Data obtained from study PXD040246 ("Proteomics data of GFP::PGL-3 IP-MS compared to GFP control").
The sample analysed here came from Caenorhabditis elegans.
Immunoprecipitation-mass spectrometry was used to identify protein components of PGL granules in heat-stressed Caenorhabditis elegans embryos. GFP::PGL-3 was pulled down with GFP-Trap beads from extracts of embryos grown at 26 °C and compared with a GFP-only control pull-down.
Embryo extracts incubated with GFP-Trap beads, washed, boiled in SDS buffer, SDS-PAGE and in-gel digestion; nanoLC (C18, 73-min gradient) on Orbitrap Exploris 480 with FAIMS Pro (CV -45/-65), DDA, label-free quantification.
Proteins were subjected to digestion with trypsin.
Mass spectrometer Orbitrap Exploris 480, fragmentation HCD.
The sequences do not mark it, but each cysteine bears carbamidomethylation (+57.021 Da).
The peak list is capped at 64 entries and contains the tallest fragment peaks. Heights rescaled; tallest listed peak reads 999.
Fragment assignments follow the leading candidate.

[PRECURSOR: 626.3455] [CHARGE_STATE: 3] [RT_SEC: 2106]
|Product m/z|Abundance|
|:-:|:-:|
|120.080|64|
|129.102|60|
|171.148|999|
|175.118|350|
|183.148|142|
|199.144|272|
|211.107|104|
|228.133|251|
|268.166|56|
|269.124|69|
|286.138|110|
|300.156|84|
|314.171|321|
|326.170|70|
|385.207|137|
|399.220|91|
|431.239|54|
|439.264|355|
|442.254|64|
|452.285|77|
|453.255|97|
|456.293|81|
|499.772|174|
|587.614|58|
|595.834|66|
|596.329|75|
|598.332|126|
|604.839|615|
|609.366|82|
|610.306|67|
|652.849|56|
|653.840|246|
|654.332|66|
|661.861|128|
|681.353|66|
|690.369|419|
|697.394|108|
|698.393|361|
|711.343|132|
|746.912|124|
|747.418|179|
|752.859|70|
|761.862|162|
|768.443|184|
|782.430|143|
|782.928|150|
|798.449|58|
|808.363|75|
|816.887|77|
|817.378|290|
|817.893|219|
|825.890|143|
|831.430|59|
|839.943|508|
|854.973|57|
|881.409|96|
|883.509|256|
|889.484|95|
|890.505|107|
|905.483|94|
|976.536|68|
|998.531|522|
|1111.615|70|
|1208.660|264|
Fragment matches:
m/z 175.118: y1 +R
m/z 431.239: y4 +ANA
m/z 698.393: y7 +GPI
m/z 883.509: y9 +GK
m/z 442.254: y9++
m/z 998.531: y10 +D
m/z 499.772: y10++
m/z 1111.615: y11 +I
m/z 1208.660: y12 +P
m/z 604.839: y12++
m/z 661.861: y13++ +N
m/z 690.369: y14++ +G
m/z 746.912: y15++ +L
m/z 782.430: y16++ +A
m/z 839.943: y17++ +D
m/z 889.484: y18++ +V
m/z 199.144: b2 +VV
m/z 314.171: b3 +D
m/z 385.207: b4 +A
m/z 595.834: y12-H2O++
m/z 596.329: y12-NH3++
m/z 652.849: y13-H2O++
m/z 831.430: y17-NH3++
m/z 171.148: a2
m/z 268.166: GPI internal
m/z 269.124: GNP internal
m/z 286.138: VDA internal
m/z 300.156: DAL internal
m/z 326.170: PID internal
m/z 399.220: VDAL internal
m/z 747.418: y15++ 13C
m/z 782.928: y16++ 13C
Putative peptide: VVDALGNPIDGKGPIANAR
Probability correct: 99%
Modifications: none; Elemental formula: C81H137N25O26; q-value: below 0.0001; Neutral mass: 1876.015 Da